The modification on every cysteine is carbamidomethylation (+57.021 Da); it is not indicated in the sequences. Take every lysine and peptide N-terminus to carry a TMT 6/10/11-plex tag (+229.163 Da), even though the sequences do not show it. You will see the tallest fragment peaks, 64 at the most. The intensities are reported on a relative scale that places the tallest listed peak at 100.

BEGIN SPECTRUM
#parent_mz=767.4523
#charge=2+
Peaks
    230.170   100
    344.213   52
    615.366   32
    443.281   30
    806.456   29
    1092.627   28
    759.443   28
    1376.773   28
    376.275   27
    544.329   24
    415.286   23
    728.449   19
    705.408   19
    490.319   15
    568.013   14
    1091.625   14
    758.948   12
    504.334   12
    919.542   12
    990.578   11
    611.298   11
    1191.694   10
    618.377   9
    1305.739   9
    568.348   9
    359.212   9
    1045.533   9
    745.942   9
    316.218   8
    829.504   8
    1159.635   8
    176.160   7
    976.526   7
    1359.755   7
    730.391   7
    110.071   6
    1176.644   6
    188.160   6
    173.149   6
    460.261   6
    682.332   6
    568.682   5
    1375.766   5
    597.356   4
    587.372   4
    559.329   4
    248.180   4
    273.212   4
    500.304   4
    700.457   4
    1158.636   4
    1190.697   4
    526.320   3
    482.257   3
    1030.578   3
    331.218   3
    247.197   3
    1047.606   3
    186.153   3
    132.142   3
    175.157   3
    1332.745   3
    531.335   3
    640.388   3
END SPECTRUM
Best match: NVTAITSNQK (99%)
Modifications: only the fixed ones; Calculated mass: 1532.8928 Da; Precursor mass error: -1.8 ppm; Share of listed intensity explained: 59%; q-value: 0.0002; Protein: Uncharacterized HTH-type transcriptional regulator SAV2363 (SAV2363, Q99RR4); Residues: 69-78; Protein's organism: Staphylococcus aureus; Precursor neutral mass: 1532.890 Da
Fragment matches: 230.170 [tag ion]; 316.218 [a1]; 344.213 [b1]; 376.275 [y1]; 415.286 [a2]; 443.281 [b2]; 504.334 [y2]; 526.320 [b3-H2O]; 544.329 [b3]; 587.372 [a4]; 597.356 [b4-H2O]; 615.366 [b4]; 618.377 [y3]; 700.457 [a5]; 705.408 [y4]; 728.449 [b5]; 806.456 [y5]; 829.504 [b6]; 919.542 [y6]; 990.578 [y7]; 1030.578 [b8]; 1091.625 [y8]; 1158.636 [b9]; 1190.697 [y9]

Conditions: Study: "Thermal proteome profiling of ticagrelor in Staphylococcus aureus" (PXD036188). Sample from Staphylococcus aureus. Sample conditions: tmt mix: ticagrelor doses and temperatures (2D thermal proteome profiling). The digestion used trypsin. Acquired on Q Exactive.